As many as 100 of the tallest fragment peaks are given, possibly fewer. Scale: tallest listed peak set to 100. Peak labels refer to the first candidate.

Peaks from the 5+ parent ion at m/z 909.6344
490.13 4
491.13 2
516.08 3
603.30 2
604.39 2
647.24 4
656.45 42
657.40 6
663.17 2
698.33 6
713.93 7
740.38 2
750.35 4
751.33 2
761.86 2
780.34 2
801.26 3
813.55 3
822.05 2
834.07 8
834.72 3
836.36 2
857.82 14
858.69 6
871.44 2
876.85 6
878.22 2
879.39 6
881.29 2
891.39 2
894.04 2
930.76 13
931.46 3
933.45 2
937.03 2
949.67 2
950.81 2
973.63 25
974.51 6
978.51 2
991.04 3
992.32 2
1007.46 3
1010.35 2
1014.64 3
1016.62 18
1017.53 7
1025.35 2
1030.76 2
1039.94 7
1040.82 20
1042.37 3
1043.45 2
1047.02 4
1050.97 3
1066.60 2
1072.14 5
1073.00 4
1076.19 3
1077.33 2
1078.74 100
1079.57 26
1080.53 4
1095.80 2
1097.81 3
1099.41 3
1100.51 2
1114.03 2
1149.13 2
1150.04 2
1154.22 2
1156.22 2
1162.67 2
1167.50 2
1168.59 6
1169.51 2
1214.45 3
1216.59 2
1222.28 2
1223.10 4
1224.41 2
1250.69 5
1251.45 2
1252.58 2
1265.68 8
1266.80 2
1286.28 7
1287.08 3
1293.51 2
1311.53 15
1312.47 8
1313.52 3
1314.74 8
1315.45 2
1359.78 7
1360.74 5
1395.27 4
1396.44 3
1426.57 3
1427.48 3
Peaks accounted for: 603.30 is y5, 656.45 is y11(2+), 750.35 is y6, 751.33 is y6 M+1, 834.07 is b21(3+), 857.82 is b22(3+), 879.39 is y7, 930.76 is b24(3+), 973.63 is b25(3+), 1016.62 is b26(3+), 1078.74 is b28(3+), 1214.45 is y10, 1311.53 is y11, 1312.47 is y11 M+1, 1426.57 is y12, 1427.48 is y12 M+1
Peptide matches:
  KLKPESMYETWEDDLDGIHIVAFAEEADPDGYEFLETLK, probability 0.99
Precursor mass error: +1.1 ppm; Backbone bonds with an ion: 11 of 38; Observed mass: 4543.136 Da; Order not fixed by the main ion series: K1-V21, F23-A24, D30-Y32, L35-K39

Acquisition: Digest: trypsin. MS2 fragmentation method: CID. Low-resolution MS/MS; allow 0.5 m/z on fragment masses.